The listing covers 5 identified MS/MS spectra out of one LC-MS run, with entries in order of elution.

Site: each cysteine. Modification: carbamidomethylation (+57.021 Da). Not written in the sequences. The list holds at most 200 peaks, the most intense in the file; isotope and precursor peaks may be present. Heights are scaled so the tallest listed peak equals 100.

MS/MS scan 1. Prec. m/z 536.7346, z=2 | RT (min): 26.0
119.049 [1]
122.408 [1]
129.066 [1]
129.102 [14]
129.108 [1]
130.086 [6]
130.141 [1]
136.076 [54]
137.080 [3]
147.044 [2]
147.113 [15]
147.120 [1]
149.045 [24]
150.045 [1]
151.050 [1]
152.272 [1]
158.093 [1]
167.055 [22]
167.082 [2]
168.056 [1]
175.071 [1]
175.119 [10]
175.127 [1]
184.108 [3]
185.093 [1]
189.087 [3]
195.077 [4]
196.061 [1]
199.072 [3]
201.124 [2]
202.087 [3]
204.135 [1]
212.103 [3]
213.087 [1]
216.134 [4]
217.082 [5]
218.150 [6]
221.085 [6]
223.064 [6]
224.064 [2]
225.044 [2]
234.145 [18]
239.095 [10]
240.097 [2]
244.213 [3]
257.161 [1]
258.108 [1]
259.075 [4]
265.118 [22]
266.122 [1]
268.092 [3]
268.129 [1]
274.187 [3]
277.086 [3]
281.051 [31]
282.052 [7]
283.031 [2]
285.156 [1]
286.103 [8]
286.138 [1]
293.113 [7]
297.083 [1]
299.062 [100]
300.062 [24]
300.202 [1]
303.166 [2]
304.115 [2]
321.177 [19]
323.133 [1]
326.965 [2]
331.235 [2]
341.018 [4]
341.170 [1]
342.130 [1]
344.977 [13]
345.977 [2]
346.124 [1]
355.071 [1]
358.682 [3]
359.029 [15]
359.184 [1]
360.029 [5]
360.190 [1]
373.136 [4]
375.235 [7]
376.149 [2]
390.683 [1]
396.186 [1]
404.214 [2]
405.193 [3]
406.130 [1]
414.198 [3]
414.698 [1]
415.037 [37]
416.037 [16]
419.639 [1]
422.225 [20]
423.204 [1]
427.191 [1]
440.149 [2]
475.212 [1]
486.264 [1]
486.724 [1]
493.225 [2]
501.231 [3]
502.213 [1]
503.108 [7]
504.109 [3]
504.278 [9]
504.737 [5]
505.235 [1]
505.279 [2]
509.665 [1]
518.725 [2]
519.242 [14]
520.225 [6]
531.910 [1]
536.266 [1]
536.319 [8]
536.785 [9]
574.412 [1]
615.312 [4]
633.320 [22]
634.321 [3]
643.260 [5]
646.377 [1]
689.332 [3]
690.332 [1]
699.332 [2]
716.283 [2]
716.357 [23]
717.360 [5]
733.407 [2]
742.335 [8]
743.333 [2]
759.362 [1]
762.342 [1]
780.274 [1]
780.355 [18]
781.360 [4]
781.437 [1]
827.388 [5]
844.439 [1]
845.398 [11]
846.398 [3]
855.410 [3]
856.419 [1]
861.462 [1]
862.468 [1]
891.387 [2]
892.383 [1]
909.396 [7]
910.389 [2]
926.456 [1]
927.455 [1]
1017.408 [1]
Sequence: YEM[Oxidation]EETVR [99%]
Mods: oxidation on M3 | Precursor mass error: +0.3 ppm | Matched intensity: 27% | Protein: 3-ketoacyl-CoA synthase (EHI_112870, C4M9M6) | Position in protein: 305-312 | Neutral mass: 1071.455 Da | Residues the ladder does not order: none
Ion assignments: y1 = 175.119; y2 = 274.187; y3 = 375.235; y4 = 504.278; y5 = 633.320; y6 = 780.355; y6(2+) = 390.683; y7 = 909.396; b2 = 293.113; b3 = 440.149; y1-NH3 = 158.093; y2-NH3 = 257.161; y4-H2O = 486.264; y5-H2O = 615.312; y6-CH4SO = 716.357; y6-H2O = 762.342; y6-CH4SO(2+) = 358.682; y7-CH4SO = 845.398; y7-H2O = 891.387; b3-CH4SO = 376.149; a2 = 265.118; parent-CH4SO(2+) = 504.737; int. EM[Oxidation]E = 406.130; imm(Y) = 136.076; imm(Y) isotope = 137.080; a2 isotope = 266.122; y6-CH4SO(2+) isotope = 359.184; parent-CH4SO(2+) isotope = 505.235; y4 isotope = 505.279; y5 isotope = 634.321; y6-CH4SO isotope = 717.360; y6 isotope = 781.360; y7-CH4SO isotope = 846.398; y7-H2O isotope = 892.383

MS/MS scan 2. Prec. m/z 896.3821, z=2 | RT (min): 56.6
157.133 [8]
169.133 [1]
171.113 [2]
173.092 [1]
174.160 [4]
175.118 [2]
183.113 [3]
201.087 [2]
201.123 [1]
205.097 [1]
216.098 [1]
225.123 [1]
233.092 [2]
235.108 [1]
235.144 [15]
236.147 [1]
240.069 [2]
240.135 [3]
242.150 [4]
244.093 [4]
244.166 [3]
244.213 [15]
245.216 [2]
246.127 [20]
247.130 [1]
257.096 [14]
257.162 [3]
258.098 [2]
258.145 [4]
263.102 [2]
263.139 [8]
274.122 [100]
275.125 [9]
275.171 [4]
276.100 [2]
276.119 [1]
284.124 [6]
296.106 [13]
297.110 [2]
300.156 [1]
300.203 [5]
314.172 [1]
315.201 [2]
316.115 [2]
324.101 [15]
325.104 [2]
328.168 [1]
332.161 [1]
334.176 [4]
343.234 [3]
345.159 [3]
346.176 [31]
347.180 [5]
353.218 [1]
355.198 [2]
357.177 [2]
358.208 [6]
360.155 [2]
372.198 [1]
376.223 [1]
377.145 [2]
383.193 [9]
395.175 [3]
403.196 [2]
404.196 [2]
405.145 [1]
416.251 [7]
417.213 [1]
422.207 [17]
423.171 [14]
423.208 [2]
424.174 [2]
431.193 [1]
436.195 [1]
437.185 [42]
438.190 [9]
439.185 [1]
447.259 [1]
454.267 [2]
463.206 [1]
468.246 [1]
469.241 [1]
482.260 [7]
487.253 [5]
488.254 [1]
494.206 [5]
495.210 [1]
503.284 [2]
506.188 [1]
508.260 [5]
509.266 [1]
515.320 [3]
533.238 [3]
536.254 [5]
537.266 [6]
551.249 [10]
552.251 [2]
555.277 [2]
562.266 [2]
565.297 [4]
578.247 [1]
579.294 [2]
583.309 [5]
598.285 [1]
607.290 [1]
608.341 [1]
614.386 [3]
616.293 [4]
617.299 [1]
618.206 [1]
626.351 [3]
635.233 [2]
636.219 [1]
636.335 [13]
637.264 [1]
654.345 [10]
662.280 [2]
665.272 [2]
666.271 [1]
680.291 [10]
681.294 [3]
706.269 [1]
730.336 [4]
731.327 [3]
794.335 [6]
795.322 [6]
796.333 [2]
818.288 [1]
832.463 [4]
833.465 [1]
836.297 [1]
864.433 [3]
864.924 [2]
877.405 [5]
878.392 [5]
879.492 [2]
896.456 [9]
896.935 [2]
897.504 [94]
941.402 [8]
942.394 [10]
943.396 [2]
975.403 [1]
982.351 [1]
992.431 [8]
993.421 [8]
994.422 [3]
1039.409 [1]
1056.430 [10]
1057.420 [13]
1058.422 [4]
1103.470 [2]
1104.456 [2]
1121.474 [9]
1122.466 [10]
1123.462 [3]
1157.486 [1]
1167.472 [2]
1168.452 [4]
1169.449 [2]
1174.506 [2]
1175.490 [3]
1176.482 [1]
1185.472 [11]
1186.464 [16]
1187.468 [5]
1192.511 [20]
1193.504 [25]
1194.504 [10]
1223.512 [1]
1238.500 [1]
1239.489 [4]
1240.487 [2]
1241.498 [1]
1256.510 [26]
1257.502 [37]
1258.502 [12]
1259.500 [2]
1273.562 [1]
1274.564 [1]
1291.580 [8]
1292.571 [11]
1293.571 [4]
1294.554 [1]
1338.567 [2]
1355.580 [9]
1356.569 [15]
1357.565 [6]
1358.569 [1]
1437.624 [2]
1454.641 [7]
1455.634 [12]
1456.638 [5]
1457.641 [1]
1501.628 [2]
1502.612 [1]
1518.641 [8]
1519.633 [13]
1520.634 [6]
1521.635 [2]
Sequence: LCYVAEDFNEEM[Oxidation]QK [99%]
Mods: oxidation on M12 | Precursor mass error: +0.3 ppm | Matched intensity: 46% | Neutral mass: 1790.750 Da | Residues the ladder does not order: L1-C2, Q13-K14
Ion assignments: y2 = 275.171; y3 = 422.207; y4 = 551.249; y5 = 680.291; y6 = 794.335; y7 = 941.402; y8 = 1056.430; y9 = 1185.472; y10 = 1256.510; y11 = 1355.580; y12 = 1518.641; b2 = 274.122; b3 = 437.185; b4 = 536.254; b5 = 607.290; y2-H2O = 257.162; y2-NH3 = 258.145; y3-CH4SO = 358.208; y3-H2O = 404.196; y4-CH4SO = 487.253; y4-H2O = 533.238; y5-CH4SO = 616.293; y5-H2O = 662.280; y6-CH4SO = 730.336; y7-CH4SO = 877.405; y8-CH4SO = 992.431; y8-NH3 = 1039.409; y9-CH4SO = 1121.474; y9-H2O = 1167.472; y9-NH3 = 1168.452; y10-CH4SO = 1192.511; y10-H2O = 1238.500; y10-NH3 = 1239.489; y11-CH4SO = 1291.580; y12-CH4SO = 1454.641; y12-NH3 = 1501.628; b10-H2O = 1223.512; a2 = 246.127; a4 = 508.260; a5 = 579.294; int. VAE = 300.156; int. AED = 316.115; int. YVA = 334.176; int. DFN = 377.145; int. EM[Oxidation]Q = 405.145; int. CYV = 423.171; int. CYVA = 494.206; int. EDFN = 506.188; a2 isotope = 247.130; b2 isotope = 275.125; y3 isotope = 423.208; int. CYV isotope = 424.174; b3 isotope = 438.190; y4-CH4SO isotope = 488.254; int. CYVA isotope = 495.210; a4 isotope = 509.266; y4 isotope = 552.251; y5-CH4SO isotope = 617.299; y5 isotope = 681.294; y9-NH3 isotope = 1169.449; y10-CH4SO isotope = 1193.504; y10-CH4SO 2nd isotope = 1194.504; y10-NH3 isotope = 1240.487; y10-NH3 2nd isotope = 1241.498; y12-CH4SO isotope = 1455.634; y12-CH4SO 2nd isotope = 1456.638; y12-CH4SO 3rd isotope = 1457.641; y12 isotope = 1519.633; y12 2nd isotope = 1520.634; y12 3rd isotope = 1521.635

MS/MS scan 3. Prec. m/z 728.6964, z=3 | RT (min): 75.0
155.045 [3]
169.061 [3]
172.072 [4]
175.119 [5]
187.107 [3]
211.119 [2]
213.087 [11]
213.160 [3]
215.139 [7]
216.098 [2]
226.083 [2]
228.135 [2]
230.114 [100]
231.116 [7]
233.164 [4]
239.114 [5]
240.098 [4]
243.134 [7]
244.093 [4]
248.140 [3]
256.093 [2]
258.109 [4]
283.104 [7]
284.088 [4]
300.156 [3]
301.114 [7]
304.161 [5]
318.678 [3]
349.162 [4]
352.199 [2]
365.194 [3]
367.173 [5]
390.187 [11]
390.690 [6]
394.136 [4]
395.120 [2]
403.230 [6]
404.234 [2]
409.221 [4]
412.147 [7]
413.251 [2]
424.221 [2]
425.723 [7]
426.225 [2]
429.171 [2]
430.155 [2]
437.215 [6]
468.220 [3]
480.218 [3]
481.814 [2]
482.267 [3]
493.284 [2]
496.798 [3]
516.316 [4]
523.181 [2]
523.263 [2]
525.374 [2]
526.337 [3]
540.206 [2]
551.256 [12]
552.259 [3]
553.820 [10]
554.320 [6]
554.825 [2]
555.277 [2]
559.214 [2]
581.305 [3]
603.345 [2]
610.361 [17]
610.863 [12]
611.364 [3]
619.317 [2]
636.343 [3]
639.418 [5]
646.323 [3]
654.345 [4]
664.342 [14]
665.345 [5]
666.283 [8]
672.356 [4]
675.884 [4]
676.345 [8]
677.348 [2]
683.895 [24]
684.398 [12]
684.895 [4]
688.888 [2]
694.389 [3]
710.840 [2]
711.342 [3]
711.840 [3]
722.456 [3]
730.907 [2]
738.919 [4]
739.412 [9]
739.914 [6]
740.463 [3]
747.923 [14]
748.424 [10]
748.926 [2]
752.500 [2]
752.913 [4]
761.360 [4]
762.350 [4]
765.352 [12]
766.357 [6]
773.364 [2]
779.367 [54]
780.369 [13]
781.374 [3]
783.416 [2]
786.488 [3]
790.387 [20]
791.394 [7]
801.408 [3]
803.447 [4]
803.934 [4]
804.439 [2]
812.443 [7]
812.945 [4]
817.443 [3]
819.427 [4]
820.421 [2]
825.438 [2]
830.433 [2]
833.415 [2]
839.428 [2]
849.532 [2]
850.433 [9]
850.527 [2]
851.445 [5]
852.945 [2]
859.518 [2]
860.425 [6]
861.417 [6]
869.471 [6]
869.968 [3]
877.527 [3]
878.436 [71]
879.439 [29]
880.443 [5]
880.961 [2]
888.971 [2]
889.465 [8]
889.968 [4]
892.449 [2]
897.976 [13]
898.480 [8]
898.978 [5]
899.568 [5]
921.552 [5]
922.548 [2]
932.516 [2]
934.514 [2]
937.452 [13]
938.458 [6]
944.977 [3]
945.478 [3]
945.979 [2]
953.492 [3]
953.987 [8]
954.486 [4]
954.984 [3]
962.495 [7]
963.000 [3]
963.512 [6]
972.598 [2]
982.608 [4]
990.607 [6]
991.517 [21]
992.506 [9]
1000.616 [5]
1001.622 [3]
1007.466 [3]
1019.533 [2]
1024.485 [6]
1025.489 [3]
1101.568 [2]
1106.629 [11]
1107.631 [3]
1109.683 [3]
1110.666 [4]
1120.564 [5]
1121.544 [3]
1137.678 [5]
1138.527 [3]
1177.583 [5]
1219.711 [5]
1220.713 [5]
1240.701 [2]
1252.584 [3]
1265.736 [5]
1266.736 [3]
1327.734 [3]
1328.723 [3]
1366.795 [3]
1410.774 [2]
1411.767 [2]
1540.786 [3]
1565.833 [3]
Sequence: ESIKDVFLNNSFNCIVER [90%]
Mods: only the fixed ones | Precursor mass error: -0.3 ppm | Matched intensity: 10% | Protein: TNase-like domain-containing protein (EHI_005150, C4M0A8) | Position in protein: 489-506 | Neutral mass: 2183.067 Da | Residues the ladder does not order: E1-V6
Ion assignments: y1 = 175.119; y2 = 304.161; y3 = 403.230; y4 = 516.316; y5 = 676.345; y6 = 790.387; y7 = 937.452; y8 = 1024.485; y9 = 1138.527; y10 = 1252.584; b6 = 672.356; b7 = 819.427; b8 = 932.516; y6-NH3 = 773.364; y8-NH3 = 1007.466; b5-H2O = 555.277; b6-H2O = 654.345; b7-H2O = 801.408; y3 isotope = 404.234; y5 isotope = 677.348; y6 isotope = 791.394; y7 isotope = 938.458; y8 isotope = 1025.489

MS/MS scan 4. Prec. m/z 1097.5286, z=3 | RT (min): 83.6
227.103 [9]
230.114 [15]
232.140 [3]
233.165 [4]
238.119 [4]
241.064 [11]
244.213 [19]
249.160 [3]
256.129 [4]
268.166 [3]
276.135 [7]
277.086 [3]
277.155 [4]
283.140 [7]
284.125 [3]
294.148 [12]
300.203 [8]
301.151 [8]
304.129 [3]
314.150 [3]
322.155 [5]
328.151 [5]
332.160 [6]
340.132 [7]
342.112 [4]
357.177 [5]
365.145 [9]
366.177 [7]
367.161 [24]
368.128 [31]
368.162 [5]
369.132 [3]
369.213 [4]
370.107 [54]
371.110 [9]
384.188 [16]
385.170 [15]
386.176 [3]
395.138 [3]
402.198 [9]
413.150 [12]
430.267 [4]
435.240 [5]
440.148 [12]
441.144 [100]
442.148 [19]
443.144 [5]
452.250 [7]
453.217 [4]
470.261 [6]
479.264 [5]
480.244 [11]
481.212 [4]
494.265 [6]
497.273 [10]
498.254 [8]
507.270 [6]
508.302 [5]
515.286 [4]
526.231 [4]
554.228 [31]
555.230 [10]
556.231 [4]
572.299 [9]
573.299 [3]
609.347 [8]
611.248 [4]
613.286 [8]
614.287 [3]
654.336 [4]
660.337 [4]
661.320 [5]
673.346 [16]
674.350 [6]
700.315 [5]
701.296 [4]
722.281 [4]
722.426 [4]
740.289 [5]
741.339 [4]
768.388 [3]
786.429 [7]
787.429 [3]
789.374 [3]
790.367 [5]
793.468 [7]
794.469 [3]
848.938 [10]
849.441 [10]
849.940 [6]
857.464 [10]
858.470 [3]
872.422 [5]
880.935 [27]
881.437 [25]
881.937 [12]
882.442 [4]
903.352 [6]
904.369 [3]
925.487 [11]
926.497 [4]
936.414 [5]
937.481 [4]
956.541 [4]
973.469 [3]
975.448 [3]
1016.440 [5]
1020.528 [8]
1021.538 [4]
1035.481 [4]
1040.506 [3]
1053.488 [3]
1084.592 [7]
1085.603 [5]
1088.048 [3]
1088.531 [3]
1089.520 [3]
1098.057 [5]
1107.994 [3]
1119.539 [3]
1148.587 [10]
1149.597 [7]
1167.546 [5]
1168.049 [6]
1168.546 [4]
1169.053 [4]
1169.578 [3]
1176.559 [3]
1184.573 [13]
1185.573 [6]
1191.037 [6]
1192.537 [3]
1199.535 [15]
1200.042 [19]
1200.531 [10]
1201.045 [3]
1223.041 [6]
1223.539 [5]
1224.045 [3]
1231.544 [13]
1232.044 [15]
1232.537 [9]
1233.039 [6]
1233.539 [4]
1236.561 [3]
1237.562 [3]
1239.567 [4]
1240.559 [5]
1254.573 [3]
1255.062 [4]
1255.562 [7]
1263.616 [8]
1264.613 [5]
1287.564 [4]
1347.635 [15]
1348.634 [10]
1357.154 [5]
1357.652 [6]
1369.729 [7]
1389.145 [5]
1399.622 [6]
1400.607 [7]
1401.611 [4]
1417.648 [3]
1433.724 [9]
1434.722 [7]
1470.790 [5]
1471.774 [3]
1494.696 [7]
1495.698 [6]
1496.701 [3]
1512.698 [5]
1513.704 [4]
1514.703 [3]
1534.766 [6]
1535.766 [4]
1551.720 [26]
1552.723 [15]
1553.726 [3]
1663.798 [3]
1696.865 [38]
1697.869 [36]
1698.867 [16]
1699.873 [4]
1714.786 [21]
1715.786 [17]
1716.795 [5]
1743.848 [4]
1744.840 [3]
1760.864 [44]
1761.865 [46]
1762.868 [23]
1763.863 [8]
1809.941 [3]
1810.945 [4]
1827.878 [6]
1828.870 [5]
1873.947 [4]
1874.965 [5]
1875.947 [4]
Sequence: QTATIYEM[Oxidation]VSNYLPETGLDQYAITHLM[Oxidation]R [99%]
Mods: oxidation on M8 and oxidation on M27 | Precursor mass error: +0.1 ppm | Matched intensity: 44% | Protein: Vacuolar protein sorting 35 (EHI_002990, A0A8U0WP17) | Position in protein: 371-398 | Neutral mass: 3289.564 Da | Residues the ladder does not order: Q1-T2, Y6-V9, S10-N11, G17-L18, M27-R28
Ion assignments: y2 = 322.155; y3 = 435.240; y4 = 572.299; y5 = 673.346; y6 = 786.429; y7 = 857.464; y8 = 1020.528; y9 = 1148.587; y10 = 1263.616; y12 = 1433.724; y13 = 1534.766; y14 = 1663.798; y15 = 1760.864; y15(2+) = 880.935; y16 = 1873.947; y16(2+) = 937.481; y19(2+) = 1119.539; b2 = 230.114; b3 = 301.151; b4 = 402.198; b5 = 515.286; b9 = 1053.488; b11 = 1254.573; y4-CH4SO = 508.302; y5-CH4SO = 609.347; y6-CH4SO = 722.426; y7-CH4SO = 793.468; y9-CH4SO = 1084.592; y12-CH4SO = 1369.729; y15-CH4SO = 1696.865; y15-NH3 = 1743.848; y15-CH4SO(2+) = 848.938; y15-NH3(2+) = 872.422; y16-CH4SO = 1809.941; b3-H2O = 283.140; b3-NH3 = 284.125; b4-H2O = 384.188; b4-NH3 = 385.170; b5-H2O = 497.273; b5-NH3 = 498.254; b6-H2O = 660.337; b6-NH3 = 661.320; b7-H2O = 789.374; b7-NH3 = 790.367; b8-H2O = 936.414; b9-H2O = 1035.481; b11-H2O = 1236.561; b12-H2O = 1399.622; b12-NH3 = 1400.607; b13-H2O = 1512.698; int. PET = 328.151; int. LDQ = 357.177; int. SNY = 365.145; int. YEM[Oxidation] = 440.148; int. PETGLD = 613.286; b4-NH3 isotope = 386.176; y4 isotope = 573.299; int. PETGLD isotope = 614.287; y5 isotope = 674.350; y6 isotope = 787.429; y7-CH4SO isotope = 794.469; y15-CH4SO(2+) isotope = 849.441; y15-CH4SO(2+) 2nd isotope = 849.940; y7 isotope = 858.470; y15(2+) isotope = 881.437; y15(2+) 2nd isotope = 881.937; y15(2+) 3rd isotope = 882.442; y8 isotope = 1021.538; y9-CH4SO isotope = 1085.603; y9 isotope = 1149.597; b11-H2O isotope = 1237.562; y10 isotope = 1264.613; b12-NH3 isotope = 1401.611; y12 isotope = 1434.722; b13-H2O isotope = 1513.704; b13-H2O 2nd isotope = 1514.703; y13 isotope = 1535.766; y15-CH4SO isotope = 1697.869; y15-CH4SO 2nd isotope = 1698.867; y15-CH4SO 3rd isotope = 1699.873; y15-NH3 isotope = 1744.840; y15 isotope = 1761.865; y15 2nd isotope = 1762.868; y15 3rd isotope = 1763.863; y16-CH4SO isotope = 1810.945; y16 isotope = 1874.965

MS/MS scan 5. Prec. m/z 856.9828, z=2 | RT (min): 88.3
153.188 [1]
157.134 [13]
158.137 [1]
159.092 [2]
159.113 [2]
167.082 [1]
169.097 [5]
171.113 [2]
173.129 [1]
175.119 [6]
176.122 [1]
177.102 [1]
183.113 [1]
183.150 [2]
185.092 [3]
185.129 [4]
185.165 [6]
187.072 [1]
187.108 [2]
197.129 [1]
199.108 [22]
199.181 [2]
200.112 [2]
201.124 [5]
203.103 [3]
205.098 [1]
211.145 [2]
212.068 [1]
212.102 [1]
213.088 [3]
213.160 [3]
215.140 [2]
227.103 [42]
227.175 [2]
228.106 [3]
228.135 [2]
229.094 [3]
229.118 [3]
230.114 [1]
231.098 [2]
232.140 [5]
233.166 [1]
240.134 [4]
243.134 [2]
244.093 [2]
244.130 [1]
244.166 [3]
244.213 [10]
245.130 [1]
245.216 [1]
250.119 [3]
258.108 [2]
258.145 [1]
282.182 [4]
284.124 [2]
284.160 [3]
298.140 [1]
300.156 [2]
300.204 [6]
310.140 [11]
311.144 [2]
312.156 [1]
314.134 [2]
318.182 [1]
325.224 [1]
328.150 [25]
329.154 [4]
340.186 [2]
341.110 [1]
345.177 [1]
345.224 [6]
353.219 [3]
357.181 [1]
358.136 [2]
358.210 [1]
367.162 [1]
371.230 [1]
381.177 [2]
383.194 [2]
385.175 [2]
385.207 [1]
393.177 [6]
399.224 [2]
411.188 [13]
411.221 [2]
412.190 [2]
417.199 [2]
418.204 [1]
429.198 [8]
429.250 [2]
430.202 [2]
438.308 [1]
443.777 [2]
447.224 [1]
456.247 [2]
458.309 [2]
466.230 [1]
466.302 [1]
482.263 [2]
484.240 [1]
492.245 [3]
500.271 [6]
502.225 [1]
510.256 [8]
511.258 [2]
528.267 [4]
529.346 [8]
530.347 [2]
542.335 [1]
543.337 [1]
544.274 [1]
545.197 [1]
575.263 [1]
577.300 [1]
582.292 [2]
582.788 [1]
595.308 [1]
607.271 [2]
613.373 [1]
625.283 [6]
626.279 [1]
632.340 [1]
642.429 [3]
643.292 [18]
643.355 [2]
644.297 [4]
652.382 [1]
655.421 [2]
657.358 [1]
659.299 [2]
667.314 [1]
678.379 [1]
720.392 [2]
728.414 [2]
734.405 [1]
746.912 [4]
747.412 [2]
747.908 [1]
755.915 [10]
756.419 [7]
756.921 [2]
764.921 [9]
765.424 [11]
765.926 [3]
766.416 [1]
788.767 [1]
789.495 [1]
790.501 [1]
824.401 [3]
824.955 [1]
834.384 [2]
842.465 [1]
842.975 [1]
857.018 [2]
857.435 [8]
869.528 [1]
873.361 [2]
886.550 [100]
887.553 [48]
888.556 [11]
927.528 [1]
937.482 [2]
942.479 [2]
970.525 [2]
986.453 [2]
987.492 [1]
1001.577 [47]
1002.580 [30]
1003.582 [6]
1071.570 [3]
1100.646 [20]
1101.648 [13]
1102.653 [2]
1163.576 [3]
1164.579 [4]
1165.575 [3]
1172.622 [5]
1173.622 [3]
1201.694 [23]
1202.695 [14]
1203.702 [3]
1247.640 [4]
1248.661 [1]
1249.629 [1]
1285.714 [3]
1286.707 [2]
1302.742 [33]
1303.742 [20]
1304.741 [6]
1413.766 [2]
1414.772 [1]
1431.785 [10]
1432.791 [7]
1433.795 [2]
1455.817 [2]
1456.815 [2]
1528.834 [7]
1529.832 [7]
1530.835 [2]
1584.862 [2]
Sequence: ALPETTVDPFIALLGR [99%]
Mods: none | Precursor mass error: +0.1 ppm | Matched intensity: 73% | Protein: Symplekin C-terminal domain-containing protein (EHI_067280, C4MA85) | Position in protein: 71-86 | Neutral mass: 1711.951 Da | Residues the ladder does not order: A1-L2
Ion assignments: y1 = 175.119; y2 = 232.140; y3 = 345.224; y4 = 458.309; y5 = 529.346; y6 = 642.429; y7 = 789.495; y8 = 886.550; y8(2+) = 443.777; y9 = 1001.577; y10 = 1100.646; y11 = 1201.694; y12 = 1302.742; y13 = 1431.785; y14 = 1528.834; y14(2+) = 764.921; b2 = 185.129; b3 = 282.182; b4 = 411.221; y8-NH3 = 869.528; y12-NH3 = 1285.714; y12-NH3(2+) = 643.355; y13-H2O = 1413.766; y14-H2O(2+) = 755.915; b6-H2O = 595.308; a2 = 157.134; int. LG = 171.113; int. TV-CO = 173.129; int. TV-H2O = 183.113; int. LP-CO = 183.150; int. DP-CO = 185.092; int. PE-CO = 199.108; int. LL-CO = 199.181; int. TV = 201.124; int. TT = 203.103; int. LP = 211.145; int. DP = 213.088; int. PE = 227.103; int. LL = 227.175; int. ET = 231.098; int. PF = 245.130; int. PET-H2O = 310.140; int. VDP = 312.156; int. PET = 328.150; int. LPE = 340.186; int. PFI = 358.210; int. TTVD = 417.199; int. PETT = 429.198; int. PFIA = 429.250; int. PETTV = 528.267; int. PFIAL = 542.335; int. PETTVD = 643.292; int. PFIALL = 655.421; a2 isotope = 158.137; y1 isotope = 176.122; int. PE-CO isotope = 200.112; int. PE isotope = 228.106; int. PET-H2O isotope = 311.144; int. PET isotope = 329.154; int. PETT isotope = 430.202; y5 isotope = 530.347; int. PFIAL isotope = 543.337; int. PETTVD isotope = 644.297; y14-H2O(2+) isotope = 756.419; y14-H2O(2+) 2nd isotope = 756.921; y14(2+) isotope = 765.424; y14(2+) 2nd isotope = 765.926; y7 isotope = 790.501; y8 isotope = 887.553; y8 2nd isotope = 888.556; y9 isotope = 1002.580; y9 2nd isotope = 1003.582; y10 isotope = 1101.648; y10 2nd isotope = 1102.653; y11 isotope = 1202.695; y11 2nd isotope = 1203.702; y12-NH3 isotope = 1286.707; y12 isotope = 1303.742; y12 2nd isotope = 1304.741; y13-H2O isotope = 1414.772; y13 isotope = 1432.791; y13 2nd isotope = 1433.795; y14 isotope = 1529.832; y14 2nd isotope = 1530.835

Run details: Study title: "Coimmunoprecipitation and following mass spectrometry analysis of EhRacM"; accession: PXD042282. Sample species: Entamoeba histolytica HM-1:IMSS. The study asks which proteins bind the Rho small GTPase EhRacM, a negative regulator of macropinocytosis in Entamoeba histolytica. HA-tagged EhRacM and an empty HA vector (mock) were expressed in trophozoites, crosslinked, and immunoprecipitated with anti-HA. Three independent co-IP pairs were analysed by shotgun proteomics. Enzyme used for proteolysis: trypsin. The mass spectrometer was Orbitrap Fusion Lumos.